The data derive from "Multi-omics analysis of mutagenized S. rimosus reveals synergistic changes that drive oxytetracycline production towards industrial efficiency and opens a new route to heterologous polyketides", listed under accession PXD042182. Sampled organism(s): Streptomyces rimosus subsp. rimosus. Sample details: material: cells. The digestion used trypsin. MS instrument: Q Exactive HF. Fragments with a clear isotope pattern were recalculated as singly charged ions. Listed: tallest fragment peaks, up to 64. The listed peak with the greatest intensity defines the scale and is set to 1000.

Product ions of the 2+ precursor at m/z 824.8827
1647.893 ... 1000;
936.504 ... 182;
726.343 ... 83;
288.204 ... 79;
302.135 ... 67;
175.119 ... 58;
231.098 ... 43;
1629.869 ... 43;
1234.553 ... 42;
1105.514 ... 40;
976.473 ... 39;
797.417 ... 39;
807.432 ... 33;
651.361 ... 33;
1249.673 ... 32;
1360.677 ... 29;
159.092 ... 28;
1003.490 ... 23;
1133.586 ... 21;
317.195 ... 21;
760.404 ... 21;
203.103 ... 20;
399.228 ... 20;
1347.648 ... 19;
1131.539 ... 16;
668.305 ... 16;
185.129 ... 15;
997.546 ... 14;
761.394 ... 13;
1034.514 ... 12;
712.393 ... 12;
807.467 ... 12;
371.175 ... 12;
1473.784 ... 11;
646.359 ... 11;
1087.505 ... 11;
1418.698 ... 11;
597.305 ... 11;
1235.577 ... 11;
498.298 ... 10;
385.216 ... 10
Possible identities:
1. TEALEESEQTVDAAR (prob. 99%)
Molecular formula: C66H109N19O30 | Calculated monoisotopic mass: 1647.7588 Da | Share of listed intensity explained: 17% | Bond coverage: 8 of 14 | From protein: Large Ala/Glu-rich protein (SRIMR7_12445, A0ABY3YYP5) | Observed mass: 1647.751 Da | Residues the ladder does not order: T1-E2, S7-E8, Q9-D12
Fragment assignments:
mz,ion
175.119,y1
203.103,a2
231.098,b2
302.135,b3
317.195,y3
760.404,y7
976.473,y9
1087.505,y10-H2O
1105.514,y10
1234.553,y11
1347.648,y12